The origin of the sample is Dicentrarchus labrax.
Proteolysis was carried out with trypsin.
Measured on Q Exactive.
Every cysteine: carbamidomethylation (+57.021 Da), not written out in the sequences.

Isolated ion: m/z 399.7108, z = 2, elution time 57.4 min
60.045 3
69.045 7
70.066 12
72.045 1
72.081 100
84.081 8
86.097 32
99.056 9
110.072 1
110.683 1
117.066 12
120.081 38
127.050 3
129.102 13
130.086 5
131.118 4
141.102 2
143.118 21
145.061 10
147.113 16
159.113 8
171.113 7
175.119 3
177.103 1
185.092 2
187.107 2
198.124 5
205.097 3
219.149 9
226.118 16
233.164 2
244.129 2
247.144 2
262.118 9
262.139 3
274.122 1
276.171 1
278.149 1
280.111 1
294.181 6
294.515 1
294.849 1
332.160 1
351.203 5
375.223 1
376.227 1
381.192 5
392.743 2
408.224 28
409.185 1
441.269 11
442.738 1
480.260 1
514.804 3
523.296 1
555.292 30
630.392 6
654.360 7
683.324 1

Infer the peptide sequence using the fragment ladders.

Precursor: m/z 399.7108; charge: 2+; neutral mass: 797.407 Da.

From the C-terminus, the y series, with water plus one proton (19.018) as its origin:
y1 147.113: +128.095 = K
y2 294.181: +147.068 = F
y3 351.203: +57.022 = G
y4 408.224: +57.021 = G
y5 555.292: +147.068 = F
y6 654.360: +99.068 = V
What is left from the last y ion to MH+: 144.05 = a gap that may be G + S (this step gives no order)

From the N-terminus, the b series, with one proton (1.007) as its origin:
b2 145.061: +144.054 = a gap that may be G + S (this step gives no order)
b3 244.129: +99.068 = V

That gives [144.054]VFGGFK; these steps do not settle the rest.

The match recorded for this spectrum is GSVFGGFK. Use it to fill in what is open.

- GS: calculated 144.053, observed 144.054
The whole peptide comes to 797.407 Da, against 797.407 measured.

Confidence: 0.99
Annotated peaks:
72.08  imm. V
120.08  imm. F
555.29  y5
408.22  y4
226.12  b3-H2O
147.11  y1
129.10  y1-H2O
117.07  a2
145.06  b2
219.15  internal VF-CO
262.12  internal FGG
84.08  imm. K-NH3
159.11  internal SV-CO
654.36  y6
294.18  y2
351.20  y3
130.09  y1-NH3
205.10  internal FG
60.05  imm. S
127.05  b2-H2O
247.14  internal VF
244.13  b3
187.11  internal SV
276.17  y2-H2O
278.15  y5++
409.19  internal FGGF
177.10  internal FG-CO